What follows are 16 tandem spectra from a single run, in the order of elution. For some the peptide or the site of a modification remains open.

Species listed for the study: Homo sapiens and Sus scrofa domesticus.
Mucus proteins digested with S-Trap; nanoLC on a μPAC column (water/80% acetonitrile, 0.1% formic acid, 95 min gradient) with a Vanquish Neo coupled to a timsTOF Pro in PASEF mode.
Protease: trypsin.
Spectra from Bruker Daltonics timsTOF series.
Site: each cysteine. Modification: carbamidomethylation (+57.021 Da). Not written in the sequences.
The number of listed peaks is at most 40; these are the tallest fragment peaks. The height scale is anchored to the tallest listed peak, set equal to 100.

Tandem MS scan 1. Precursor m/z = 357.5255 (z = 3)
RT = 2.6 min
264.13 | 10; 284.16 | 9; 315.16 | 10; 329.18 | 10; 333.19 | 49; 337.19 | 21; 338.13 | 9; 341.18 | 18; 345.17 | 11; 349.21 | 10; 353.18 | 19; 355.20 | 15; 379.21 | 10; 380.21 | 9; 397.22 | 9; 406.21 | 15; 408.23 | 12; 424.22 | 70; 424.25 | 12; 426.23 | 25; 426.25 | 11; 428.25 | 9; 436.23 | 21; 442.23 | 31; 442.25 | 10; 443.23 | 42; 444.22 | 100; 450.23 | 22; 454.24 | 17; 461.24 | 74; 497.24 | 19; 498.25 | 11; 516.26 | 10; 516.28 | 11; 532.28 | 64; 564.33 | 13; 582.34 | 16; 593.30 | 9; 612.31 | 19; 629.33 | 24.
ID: AVPSSPAGSAAR (fairly confident, 90%)
Modifications: none
Theoretical neutral mass: 1069.5516 Da
Neutral mass: 1069.555 Da
Assigned peaks: y5 = 461.24, y6 = 532.28, y7 = 629.33, b4 = 355.20, b5 = 442.23, y5-H2O = 443.23, y5-NH3 = 444.22, y7-NH3 = 612.31, b4-H2O = 337.19, b5-H2O = 424.22

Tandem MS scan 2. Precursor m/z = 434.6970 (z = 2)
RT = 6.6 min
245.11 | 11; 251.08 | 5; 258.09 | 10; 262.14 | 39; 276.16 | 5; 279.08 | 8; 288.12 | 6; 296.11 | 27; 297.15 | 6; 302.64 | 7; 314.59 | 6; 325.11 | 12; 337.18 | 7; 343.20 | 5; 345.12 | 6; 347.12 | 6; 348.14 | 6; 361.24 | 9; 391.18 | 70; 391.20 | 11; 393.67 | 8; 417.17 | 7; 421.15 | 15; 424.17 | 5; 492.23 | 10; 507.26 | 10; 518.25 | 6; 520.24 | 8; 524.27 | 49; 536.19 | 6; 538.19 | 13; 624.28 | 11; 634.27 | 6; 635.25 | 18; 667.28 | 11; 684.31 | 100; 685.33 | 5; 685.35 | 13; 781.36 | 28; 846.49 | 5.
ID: SPCYVDK (fairly confident, 95%)
Modifications: only the fixed ones
Theoretical neutral mass: 867.3797 Da
Neutral mass: 867.379 Da
Assigned peaks: y2 = 262.14, y4 = 524.27, y5 = 684.31, y6 = 781.36, y6++ = 391.18, b3 = 345.12, y2-NH3 = 245.11, y3-H2O = 343.20, y5-NH3 = 667.28, internal PC = 258.09, internal PCY = 421.15, internal CYVD = 538.19, internal PCYVD = 635.25

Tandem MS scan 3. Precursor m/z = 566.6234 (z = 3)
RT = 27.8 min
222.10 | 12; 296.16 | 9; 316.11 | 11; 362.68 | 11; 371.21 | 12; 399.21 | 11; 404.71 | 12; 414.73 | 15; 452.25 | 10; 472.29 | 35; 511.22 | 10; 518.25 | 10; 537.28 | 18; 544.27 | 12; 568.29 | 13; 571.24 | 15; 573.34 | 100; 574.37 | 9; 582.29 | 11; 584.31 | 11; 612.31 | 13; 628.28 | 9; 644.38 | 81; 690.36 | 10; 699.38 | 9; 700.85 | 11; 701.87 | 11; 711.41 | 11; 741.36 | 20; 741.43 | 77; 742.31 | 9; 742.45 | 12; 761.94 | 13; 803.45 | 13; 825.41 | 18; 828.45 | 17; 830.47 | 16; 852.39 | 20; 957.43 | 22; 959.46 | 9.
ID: GLGAGAGAGEESPATSLPR (fairly confident, 90%)
Modifications: none
Theoretical neutral mass: 1696.8380 Da
Neutral mass: 1696.848 Da
Assigned peaks: y4 = 472.29, y5 = 573.34, y6 = 644.38, y7 = 741.43, y7++ = 371.21, y8 = 828.45, y8++ = 414.73, b9 = 612.31, b10 = 741.36, b12 = 957.43, b8-H2O = 537.28, b11-H2O = 852.39, a9 = 584.31

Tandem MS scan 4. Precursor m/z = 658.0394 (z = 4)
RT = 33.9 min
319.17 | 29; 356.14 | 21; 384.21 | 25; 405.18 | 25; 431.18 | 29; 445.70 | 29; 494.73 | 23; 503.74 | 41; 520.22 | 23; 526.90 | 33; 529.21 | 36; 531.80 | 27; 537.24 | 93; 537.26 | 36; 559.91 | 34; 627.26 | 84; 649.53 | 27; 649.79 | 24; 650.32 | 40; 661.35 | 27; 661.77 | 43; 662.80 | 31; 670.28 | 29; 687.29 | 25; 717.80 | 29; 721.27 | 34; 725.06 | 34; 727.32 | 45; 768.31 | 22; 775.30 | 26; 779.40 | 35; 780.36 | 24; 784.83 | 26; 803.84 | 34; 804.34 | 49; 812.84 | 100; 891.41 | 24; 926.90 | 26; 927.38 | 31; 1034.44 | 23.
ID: DKATFGCHDGYSLDGPEEIECTK (tentative, 60%)
Neutral mass: 2628.128 Da
Assigned peaks: y4 = 537.24, y5 = 650.32, b12++ = 670.28, b15++ = 812.84, y7-H2O++ = 445.70, b12-NH3++ = 661.77, b13-H2O++ = 717.80, b15-H2O++ = 803.84, b15-H2O++ M+1 = 804.34

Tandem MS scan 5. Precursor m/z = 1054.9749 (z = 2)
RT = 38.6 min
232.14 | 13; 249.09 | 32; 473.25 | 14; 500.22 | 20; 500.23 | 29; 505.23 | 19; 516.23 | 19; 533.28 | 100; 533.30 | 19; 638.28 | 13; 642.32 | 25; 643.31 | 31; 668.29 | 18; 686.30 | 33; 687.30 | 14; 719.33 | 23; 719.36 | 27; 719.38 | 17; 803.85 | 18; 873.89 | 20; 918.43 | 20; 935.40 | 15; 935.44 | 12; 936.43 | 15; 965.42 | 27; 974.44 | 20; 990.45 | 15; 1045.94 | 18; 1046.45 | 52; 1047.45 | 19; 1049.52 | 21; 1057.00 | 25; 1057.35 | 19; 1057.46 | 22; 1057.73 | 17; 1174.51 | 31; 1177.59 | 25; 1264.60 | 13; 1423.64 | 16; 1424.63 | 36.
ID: YAQHWCSQLTDADGPFGR (fairly confident, 90%)
Modifications: only the fixed ones
Theoretical neutral mass: 2107.9170 Da
Neutral mass: 2107.935 Da
Assigned peaks: y2 = 232.14, y5 = 533.28, y7 = 719.36, y9 = 935.44, y13 = 1423.64, y15++ = 873.89, b4 = 500.23, b5 = 686.30, b9 = 1174.51, b10++ = 638.28, y10-NH3++ = 516.23, b5-H2O = 668.29, precursor-H2O++ = 1045.94, precursor-NH3++ = 1046.45

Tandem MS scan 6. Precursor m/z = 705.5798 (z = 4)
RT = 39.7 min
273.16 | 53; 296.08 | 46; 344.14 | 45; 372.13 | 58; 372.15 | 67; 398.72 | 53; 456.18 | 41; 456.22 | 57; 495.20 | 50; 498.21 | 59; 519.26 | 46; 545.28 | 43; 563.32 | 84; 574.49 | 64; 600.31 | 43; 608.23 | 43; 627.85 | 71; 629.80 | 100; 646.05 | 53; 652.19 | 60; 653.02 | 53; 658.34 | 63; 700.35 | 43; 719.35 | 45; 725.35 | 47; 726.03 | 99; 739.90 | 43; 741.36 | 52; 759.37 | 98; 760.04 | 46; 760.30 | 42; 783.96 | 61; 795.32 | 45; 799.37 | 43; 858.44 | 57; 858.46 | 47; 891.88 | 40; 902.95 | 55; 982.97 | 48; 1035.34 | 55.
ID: GETWATPNCSEATCEGNNVISLRPR (tentative, 60%)
Neutral mass: 2818.290 Da
Assigned peaks: y10++ = 563.32, y11++ = 627.85, y15++ = 858.44, y19+++ = 725.35, b4-H2O = 456.18

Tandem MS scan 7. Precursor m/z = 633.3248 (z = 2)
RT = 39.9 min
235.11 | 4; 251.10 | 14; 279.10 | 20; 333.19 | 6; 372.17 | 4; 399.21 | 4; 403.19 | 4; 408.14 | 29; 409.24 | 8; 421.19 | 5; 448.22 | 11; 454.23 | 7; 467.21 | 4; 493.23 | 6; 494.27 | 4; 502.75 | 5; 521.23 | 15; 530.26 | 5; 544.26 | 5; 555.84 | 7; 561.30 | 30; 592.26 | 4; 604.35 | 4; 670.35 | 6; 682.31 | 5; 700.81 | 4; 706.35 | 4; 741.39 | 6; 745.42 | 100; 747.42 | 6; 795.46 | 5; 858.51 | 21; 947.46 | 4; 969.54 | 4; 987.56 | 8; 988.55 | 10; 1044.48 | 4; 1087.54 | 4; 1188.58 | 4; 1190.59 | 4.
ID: DYELEAEKLR (fairly confident, 90%)
Modifications: none
Theoretical neutral mass: 1264.6299 Da
Neutral mass: 1264.635 Da
Assigned peaks: y6 = 745.42, y7 = 858.51, y8 = 987.56, y8++ = 494.27, b2 = 279.10, b3 = 408.14, b4 = 521.23, y8-H2O = 969.54, a2 = 251.10, a4 = 493.23

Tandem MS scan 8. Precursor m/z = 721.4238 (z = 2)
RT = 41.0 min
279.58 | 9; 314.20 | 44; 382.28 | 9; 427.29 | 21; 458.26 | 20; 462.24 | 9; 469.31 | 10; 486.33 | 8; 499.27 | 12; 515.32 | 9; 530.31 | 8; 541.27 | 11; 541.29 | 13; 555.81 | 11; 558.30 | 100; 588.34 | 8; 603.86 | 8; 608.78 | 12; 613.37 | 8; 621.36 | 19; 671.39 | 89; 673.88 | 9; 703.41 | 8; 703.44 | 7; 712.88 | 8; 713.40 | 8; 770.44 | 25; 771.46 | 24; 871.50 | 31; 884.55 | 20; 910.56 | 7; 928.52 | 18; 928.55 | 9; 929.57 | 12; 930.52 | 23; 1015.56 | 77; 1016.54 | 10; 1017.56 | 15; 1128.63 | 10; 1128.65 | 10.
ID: SIILSGTVLPSAQR (tentative, 50%); alternatively SILLSGTVLPSAQR (tentative, 50%)
The I/L forms fit the peaks equally well.
Neutral mass: 1440.833 Da
Assigned peaks for the leading candidate: y5 = 558.30, y6 = 671.39, y7 = 770.44, y8 = 871.50, y9 = 928.52, y10 = 1015.56, y11 = 1128.63, y12++ = 621.36, b3 = 314.20, b4 = 427.29, b8 = 771.46, b9 = 884.55, y5-NH3 = 541.27, y10-H2O++ = 499.27, y11-H2O++ = 555.81

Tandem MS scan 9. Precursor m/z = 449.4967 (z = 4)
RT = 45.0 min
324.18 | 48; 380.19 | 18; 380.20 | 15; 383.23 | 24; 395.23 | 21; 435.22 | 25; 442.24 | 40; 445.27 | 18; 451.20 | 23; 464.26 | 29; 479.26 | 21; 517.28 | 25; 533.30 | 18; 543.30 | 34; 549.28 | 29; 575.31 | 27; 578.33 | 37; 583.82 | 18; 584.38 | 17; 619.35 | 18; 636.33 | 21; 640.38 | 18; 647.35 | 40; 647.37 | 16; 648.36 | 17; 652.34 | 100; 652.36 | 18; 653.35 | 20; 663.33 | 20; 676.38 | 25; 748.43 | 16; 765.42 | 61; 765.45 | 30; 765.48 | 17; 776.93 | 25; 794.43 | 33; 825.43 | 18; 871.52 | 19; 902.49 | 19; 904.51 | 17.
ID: FPAEIHVVHLSTAFAR (fairly confident, 90%)
Modifications: none
Theoretical neutral mass: 1793.9577 Da
Neutral mass: 1793.958 Da
Assigned peaks: y4 = 464.26, y6 = 652.34, y7 = 765.42, y8 = 902.49, y11++ = 619.35, b7 = 794.43, b14+++ = 517.28

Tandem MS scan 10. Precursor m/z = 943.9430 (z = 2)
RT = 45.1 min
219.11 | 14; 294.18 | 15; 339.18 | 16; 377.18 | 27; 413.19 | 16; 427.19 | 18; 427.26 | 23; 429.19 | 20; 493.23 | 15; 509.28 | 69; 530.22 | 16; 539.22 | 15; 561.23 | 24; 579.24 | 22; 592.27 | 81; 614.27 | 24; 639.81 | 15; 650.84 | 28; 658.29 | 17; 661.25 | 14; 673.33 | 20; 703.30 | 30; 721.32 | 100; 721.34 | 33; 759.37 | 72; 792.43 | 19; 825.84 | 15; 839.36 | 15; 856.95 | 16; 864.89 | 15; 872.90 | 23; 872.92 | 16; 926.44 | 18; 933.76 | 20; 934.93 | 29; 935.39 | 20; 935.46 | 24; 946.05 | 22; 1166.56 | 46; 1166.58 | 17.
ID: SPTSDDISLLHESQSDR (tentative, 60%)
Neutral mass: 1885.871 Da
Assigned peaks: y3 = 377.18, y5 = 592.27, y6 = 721.32, b11 = 1166.56, y6-H2O = 703.30, precursor-H2O++ = 934.93

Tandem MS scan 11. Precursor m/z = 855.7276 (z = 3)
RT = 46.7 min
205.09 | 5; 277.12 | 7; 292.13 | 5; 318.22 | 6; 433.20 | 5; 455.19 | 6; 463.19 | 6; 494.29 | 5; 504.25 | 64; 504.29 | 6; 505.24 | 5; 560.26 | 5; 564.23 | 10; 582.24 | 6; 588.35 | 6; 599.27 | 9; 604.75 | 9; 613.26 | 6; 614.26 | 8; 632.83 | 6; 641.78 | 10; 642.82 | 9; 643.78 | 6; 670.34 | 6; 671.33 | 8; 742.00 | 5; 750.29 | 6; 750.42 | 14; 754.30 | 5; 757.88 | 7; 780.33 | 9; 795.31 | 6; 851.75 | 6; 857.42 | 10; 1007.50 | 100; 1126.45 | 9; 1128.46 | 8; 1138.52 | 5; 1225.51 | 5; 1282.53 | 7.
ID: YQYGGNQEGEVGFEPCYAEVLR (fairly confident, 90%)
Modifications: only the fixed ones
Theoretical neutral mass: 2564.1278 Da
Neutral mass: 2564.161 Da
Assigned peaks: y6 = 750.42, y8 = 1007.50, y8++ = 504.25, b2 = 292.13, b3 = 455.19, b10 = 1126.45, b11 = 1225.51, b12 = 1282.53, y9-NH3++ = 560.26, internal FE = 277.12, internal EVGF = 433.20

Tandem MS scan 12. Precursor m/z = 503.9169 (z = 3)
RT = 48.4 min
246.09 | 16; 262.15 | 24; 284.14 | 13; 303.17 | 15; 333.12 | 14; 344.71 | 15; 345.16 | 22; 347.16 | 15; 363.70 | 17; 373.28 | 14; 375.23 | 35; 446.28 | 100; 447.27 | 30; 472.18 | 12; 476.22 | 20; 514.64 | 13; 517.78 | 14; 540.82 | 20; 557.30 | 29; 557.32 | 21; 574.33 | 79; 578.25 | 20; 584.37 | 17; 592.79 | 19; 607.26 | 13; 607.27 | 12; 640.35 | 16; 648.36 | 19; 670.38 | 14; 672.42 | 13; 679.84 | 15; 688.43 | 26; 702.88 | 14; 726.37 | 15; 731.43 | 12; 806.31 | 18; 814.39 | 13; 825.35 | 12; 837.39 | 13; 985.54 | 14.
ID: MNVFDTDLQALSR (confident, 99%)
Modifications: none
Theoretical neutral mass: 1508.7293 Da
Neutral mass: 1508.729 Da
Assigned peaks: y2 = 262.15, y3 = 375.23, y4 = 446.28, y5 = 574.33, b2 = 246.09, b3 = 345.16, b5 = 607.26, y5-NH3 = 557.30, y6-NH3 = 670.38, b7-NH3 = 806.31

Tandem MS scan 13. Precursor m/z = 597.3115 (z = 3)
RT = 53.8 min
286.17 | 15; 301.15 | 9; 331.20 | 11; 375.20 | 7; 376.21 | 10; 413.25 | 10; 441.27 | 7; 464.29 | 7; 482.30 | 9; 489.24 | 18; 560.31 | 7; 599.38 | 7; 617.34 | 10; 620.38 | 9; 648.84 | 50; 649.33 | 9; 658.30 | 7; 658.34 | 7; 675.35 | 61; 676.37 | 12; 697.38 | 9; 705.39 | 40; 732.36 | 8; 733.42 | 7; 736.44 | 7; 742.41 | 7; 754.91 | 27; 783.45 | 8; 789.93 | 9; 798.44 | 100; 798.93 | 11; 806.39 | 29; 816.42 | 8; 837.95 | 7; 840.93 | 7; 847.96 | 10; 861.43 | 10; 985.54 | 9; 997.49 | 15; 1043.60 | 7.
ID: ASTVGEIVNLMSVDAQR (fairly confident, 90%)
Modifications: none
Theoretical neutral mass: 1788.9040 Da
Neutral mass: 1788.913 Da
Assigned peaks: y4 = 489.24, y6 = 675.35, y7 = 806.39, y15++ = 816.42, b7 = 658.34

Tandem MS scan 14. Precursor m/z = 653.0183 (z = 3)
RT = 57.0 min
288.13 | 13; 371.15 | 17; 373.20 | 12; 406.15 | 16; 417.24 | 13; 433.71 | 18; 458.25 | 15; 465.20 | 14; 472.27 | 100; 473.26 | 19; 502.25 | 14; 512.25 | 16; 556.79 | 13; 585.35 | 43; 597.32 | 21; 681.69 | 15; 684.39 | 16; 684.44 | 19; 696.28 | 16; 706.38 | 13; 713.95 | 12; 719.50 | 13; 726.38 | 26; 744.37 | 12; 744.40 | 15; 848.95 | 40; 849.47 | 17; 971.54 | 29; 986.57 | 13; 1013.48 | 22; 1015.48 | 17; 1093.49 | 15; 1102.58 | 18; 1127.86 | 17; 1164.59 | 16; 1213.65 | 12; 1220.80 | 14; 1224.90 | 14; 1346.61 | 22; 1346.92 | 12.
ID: IFPGDTILETGEVIPPMK (fairly confident, 90%)
Modifications: none
Theoretical neutral mass: 1956.0278 Da
Neutral mass: 1956.033 Da
Assigned peaks: y4 = 472.27, y5 = 585.35, y9 = 971.54, y11 = 1213.65, y16++ = 848.95, b7 = 744.40, b5-H2O = 512.25, b7-H2O = 726.38

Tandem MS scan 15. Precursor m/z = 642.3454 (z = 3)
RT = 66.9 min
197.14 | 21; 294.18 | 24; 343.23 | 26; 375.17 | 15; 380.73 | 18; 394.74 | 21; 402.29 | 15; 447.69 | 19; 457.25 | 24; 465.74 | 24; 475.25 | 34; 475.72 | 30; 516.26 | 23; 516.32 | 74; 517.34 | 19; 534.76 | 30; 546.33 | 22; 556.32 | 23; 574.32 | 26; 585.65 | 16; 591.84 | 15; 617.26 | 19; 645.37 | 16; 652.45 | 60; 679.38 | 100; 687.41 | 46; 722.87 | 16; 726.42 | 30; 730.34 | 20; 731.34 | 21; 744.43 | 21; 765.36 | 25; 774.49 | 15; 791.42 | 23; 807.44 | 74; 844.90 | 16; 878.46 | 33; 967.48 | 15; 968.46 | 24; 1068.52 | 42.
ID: GLPLTYVITCQYDLLR (fairly confident, 90%)
Modifications: only the fixed ones
Theoretical neutral mass: 1924.0128 Da
Neutral mass: 1924.014 Da
Assigned peaks: y4 = 516.32, y5 = 679.38, y6 = 807.44, y7 = 967.48, y8 = 1068.52, y8++ = 534.76, y14+++ = 585.65, b6 = 645.37, b7 = 744.43, y7-NH3++ = 475.72, b7-H2O = 726.42, internal ITC = 375.17, internal PLTY = 475.25, internal PLTYV = 574.32, internal PLTYVI = 687.41

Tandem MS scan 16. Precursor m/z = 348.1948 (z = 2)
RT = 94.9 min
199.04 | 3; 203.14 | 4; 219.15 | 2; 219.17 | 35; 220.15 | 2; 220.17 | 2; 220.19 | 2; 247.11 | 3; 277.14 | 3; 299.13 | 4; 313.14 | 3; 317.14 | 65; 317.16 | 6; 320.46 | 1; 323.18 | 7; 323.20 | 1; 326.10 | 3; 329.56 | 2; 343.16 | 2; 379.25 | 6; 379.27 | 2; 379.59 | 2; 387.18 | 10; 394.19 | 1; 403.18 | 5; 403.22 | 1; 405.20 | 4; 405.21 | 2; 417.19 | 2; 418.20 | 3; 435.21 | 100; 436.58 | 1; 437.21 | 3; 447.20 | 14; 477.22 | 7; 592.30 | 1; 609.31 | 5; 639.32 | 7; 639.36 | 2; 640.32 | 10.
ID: KIHPGGS (tentative, 50%)
Neutral mass: 694.375 Da
Assigned peaks: y4 = 317.14, b3 = 379.25, y4-H2O = 299.13